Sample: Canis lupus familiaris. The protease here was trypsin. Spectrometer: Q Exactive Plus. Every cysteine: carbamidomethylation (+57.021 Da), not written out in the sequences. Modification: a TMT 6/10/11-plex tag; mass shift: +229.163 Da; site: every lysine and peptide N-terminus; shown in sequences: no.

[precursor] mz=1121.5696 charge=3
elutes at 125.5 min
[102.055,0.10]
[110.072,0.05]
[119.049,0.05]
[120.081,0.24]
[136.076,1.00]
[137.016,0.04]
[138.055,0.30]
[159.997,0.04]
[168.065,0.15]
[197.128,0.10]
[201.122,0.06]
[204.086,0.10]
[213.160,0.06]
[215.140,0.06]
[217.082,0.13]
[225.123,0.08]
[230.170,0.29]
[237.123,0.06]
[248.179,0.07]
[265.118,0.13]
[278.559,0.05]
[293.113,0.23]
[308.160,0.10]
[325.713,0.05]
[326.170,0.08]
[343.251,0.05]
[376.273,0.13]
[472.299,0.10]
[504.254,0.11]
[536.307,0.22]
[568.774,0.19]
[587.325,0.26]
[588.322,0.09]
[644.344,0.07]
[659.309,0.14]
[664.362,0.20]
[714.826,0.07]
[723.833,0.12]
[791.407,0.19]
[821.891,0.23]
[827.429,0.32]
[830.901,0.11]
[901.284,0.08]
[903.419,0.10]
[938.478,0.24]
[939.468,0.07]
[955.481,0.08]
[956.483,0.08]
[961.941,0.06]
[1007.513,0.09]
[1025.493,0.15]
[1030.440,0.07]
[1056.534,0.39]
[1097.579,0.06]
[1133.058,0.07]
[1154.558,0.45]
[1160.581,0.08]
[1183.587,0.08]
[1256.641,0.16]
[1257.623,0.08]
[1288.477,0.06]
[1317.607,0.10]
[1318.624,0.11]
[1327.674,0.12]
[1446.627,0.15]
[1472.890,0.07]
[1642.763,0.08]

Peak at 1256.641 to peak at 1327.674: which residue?
A difference of 71.033 is observed; it matches alanine (A), residue mass 71.037.

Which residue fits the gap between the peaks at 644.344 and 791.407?
Here the gap is 147.063, a match for phenylalanine (F) with its residue mass of 147.068.

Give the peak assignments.
y1 +K at 376.273, y2 +C at 536.307, y3 +Q at 664.362, y4 +Y at 827.429, y5 +Q at 955.481, y6 +T at 1056.534, y8 +TV at 1256.641, y9 +A at 1327.674, b1 +I at 343.251, b2 +E at 472.299, b3 +N(deam) at 587.325, b4 +G at 644.344, b5 +F at 791.407, b6 +F at 938.478, b8 +SE at 1154.558, b9 +Y at 1317.607, y17-H2O 2+ at 1160.581, b7-H2O at 1007.513, b12-H2O at 1642.763, LT-H2O internal at 197.128, TV internal at 201.122, VL internal at 213.160, LT internal at 215.140, SE internal at 217.082, TY-CO internal at 237.123, TY internal at 265.118, EY internal at 293.113, immonium E at 102.055, immonium F at 120.081, immonium Y at 136.076, tag ion at 230.170, y5 M+1 at 956.483

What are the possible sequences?
IEN(deam)GFFSEYELTYVLATVTQYQCK
Confidence: 99%

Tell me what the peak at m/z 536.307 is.
The ion at m/z 536.307 is y2, corresponding to the last 2 residues (CK), charge 1+.

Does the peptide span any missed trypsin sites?
Zero missed sites.

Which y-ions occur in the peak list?
y1, y2, y3, y4, y5, y6, y8 and y9.

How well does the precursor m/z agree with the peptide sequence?
The mass error is +1.1 ppm, as the calculated m/z is 1121.5684.